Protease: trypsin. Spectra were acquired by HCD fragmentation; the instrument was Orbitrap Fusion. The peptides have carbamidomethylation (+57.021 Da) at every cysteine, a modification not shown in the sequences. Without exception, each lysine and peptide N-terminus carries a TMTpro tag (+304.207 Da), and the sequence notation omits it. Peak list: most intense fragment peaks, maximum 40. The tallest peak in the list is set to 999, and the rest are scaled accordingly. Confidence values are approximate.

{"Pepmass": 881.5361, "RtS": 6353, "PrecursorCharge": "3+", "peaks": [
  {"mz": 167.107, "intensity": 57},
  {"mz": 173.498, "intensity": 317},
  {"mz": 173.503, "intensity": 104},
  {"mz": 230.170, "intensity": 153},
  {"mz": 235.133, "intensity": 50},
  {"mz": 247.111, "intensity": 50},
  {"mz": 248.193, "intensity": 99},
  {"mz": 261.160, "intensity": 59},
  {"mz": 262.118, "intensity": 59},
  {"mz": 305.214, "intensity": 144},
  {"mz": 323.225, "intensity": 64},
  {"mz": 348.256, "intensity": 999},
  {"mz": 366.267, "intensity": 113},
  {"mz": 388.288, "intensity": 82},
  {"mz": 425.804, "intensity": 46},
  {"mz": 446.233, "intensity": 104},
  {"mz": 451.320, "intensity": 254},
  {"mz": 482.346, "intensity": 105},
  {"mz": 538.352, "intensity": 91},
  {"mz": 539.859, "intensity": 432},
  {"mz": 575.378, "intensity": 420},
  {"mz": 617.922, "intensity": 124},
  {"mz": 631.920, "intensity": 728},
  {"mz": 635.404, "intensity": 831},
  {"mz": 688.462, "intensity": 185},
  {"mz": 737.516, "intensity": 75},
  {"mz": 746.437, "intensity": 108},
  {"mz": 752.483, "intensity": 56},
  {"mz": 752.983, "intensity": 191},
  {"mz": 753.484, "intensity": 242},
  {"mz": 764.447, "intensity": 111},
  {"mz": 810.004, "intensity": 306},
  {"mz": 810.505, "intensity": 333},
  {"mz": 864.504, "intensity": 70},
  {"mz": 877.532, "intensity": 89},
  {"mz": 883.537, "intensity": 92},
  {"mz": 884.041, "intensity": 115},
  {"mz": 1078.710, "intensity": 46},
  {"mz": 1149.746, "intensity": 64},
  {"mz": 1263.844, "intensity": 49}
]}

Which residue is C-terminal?
Lysine, symbol K.

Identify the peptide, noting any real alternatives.
KLIDALIENFLEPSK, confident

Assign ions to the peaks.
261.160 is internal FL, 262.118 is internal NF, 305.214 is whole tag, 425.804 is b2++, 451.320 is y1, 482.346 is b3++, 538.352 is y2, 539.859 is b4++, 575.378 is b5++, 631.920 is b6++, 635.404 is y3, 688.462 is b7++, 737.516 is b1, 746.437 is y4-H2O, 752.983 is b8++, 753.484 is b8++ isotope, 764.447 is y4, 810.004 is b9++, 810.505 is b9++ isotope, 877.532 is y5, 883.537 is b10++, 884.041 is b10++ isotope, 1078.710 is b4, 1149.746 is b5

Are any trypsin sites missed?
missed=1; after K1.

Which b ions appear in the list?
b1, b2, b3, b4, b5, b6, b7, b8, b9 and b10.

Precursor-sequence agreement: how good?
The calculated m/z comes out at 881.5365, for an error of -0.4 ppm.